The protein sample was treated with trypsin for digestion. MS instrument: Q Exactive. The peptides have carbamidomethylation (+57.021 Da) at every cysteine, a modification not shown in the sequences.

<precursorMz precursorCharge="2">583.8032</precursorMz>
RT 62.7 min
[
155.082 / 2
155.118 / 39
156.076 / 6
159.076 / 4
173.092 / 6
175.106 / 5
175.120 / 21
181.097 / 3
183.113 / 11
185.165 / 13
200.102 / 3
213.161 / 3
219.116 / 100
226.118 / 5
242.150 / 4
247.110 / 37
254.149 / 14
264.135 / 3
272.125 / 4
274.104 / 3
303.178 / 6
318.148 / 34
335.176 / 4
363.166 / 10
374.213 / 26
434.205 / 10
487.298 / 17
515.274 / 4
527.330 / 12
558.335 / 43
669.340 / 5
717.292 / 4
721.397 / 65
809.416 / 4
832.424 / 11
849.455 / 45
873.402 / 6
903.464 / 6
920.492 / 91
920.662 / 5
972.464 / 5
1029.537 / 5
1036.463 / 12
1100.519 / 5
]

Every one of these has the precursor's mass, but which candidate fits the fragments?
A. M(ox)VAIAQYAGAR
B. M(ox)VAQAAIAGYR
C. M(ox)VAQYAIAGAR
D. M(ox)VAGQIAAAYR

It's C: M(ox)VAQYAIAGAR.

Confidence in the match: confident, 99%
Interpreted peaks:
y1	175.120
b2-CH4SO	183.113
int. AQ	200.102
a2	219.116
int. IAG	242.150
b2	247.110
b3-CH4SO	254.149
y3	303.178
b3	318.148
int. AQY	363.166
y4	374.213
int. AQYA	434.205
y5	487.298
y6	558.335
y7	721.397
y8-NH3	832.424
y8	849.455
y9-NH3	903.464
y9	920.492